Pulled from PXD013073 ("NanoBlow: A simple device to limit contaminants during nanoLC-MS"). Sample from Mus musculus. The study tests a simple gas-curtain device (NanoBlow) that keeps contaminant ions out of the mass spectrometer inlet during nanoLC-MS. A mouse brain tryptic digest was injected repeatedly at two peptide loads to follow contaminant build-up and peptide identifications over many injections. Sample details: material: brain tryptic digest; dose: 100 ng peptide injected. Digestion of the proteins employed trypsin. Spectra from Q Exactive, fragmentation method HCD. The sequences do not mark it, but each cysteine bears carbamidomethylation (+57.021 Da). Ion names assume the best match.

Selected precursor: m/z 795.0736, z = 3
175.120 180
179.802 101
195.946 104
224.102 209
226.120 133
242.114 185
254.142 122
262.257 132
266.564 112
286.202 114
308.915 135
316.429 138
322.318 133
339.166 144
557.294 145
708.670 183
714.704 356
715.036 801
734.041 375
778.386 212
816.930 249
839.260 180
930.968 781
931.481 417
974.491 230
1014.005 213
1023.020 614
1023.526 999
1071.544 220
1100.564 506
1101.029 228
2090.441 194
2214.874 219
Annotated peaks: 175.120 is y1+ +R | 816.930 is y15++ | 930.968 is y17++ +PM | 974.491 is y18++ +S | 1023.020 is y19++ +P | 1071.544 is y20++ +P | 714.704 is y20+++ | 242.114 is b3+ +SPG | 339.166 is b4+ +P | 1014.005 is y19-H2O++ | 224.102 is b3-H2O+ | 715.036 is y20+++ isotope | 1023.526 is y19++ isotope
Candidate: SPGPPSPMVAQGTQTPHRPSTPR - fairly confident
Molecular formula: C101H163N33O32S
Calculated monoisotopic mass: 2382.1863 Da
Taxon: Mus musculus
Observed mass: 2382.199 Da